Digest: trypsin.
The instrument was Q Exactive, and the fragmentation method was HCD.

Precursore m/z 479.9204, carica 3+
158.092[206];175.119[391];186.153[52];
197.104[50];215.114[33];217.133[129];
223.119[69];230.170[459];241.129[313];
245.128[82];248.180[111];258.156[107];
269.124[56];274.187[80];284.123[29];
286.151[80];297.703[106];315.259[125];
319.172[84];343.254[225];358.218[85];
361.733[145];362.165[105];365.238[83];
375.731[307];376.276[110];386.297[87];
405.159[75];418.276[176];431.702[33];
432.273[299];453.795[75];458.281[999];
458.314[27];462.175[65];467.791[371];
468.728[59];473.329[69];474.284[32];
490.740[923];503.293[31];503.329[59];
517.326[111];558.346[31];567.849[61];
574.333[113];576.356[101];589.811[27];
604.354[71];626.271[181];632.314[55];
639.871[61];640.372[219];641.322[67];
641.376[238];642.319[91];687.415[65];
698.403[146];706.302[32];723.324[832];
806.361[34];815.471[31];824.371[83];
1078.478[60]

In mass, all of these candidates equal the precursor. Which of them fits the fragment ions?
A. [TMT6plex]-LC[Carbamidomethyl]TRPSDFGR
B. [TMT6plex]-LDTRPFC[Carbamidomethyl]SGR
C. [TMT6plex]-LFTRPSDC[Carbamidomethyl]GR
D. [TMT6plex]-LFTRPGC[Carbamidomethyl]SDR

B, i.e. [TMT6plex]-LDTRPFC[Carbamidomethyl]SGR. Count the b and y ions that match: 4 for A, 9 for B, 3 for C and 3 for D.

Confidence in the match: 0.99
Identified fragments: 158.092 = y(1)-NH3, 175.119 = y(1), 215.114 = y(2)-NH3, 217.133 = int. PF-CO, 230.170 = whole tag, 245.128 = int. PF, 258.156 = int. TR, 315.259 = a(1), 319.172 = y(3), 343.254 = b(1), 358.218 = b(4)²⁺, 362.165 = y(6)²⁺, 405.159 = int. PFC[Carbamidomethyl], 431.702 = y(7)-NH3²⁺, 458.281 = b(2), 462.175 = y(4)-NH3, 490.740 = y(8)²⁺, 626.271 = y(5), 698.403 = b(4)-NH3, 706.302 = y(6)-NH3, 723.324 = y(6), 1078.478 = y(9)-NH3